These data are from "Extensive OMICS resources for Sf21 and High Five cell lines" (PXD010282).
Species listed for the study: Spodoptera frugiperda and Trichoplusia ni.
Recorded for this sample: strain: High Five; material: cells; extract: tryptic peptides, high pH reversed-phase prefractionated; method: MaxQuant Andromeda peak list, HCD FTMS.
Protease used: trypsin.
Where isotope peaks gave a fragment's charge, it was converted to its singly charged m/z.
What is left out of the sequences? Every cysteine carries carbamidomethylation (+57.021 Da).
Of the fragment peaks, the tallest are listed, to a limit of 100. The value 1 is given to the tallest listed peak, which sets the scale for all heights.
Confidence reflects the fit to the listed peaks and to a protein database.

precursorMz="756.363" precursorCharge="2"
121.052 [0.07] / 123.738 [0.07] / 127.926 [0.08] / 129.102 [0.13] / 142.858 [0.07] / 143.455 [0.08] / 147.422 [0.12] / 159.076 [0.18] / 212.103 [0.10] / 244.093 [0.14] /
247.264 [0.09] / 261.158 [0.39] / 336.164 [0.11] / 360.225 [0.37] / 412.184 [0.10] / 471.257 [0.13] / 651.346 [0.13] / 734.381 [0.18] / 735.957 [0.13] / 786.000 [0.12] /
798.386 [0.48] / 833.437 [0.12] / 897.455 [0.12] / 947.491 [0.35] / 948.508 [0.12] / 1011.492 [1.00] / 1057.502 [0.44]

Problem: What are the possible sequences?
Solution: ASADGVNVM(ox)YQVNK, near certain, 99%

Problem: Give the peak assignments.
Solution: 129.102 is y(1)-H2O | 159.076 is b(2) | 212.103 is b(3)-H2O | 244.093 is internal-ADG | 261.158 is y(2) | 360.225 is y(3) | 471.257 is y(4)-NH3 | 651.346 is y(5) | 734.381 is y(6)-CH4SO | 798.386 is y(6) | 897.455 is y(7) | 947.491 is y(8)-CH4SO | 1011.492 is y(8)

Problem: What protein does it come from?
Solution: Adenosine kinase (LOC113503681, A0A7E5WMF2, Trichoplusia ni), residues 131 to 144.

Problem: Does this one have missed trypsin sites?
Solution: None were missed.

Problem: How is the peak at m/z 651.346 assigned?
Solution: Identity of m/z 651.346: y(5) - the last 5 residues (YQVNK), charge 1+.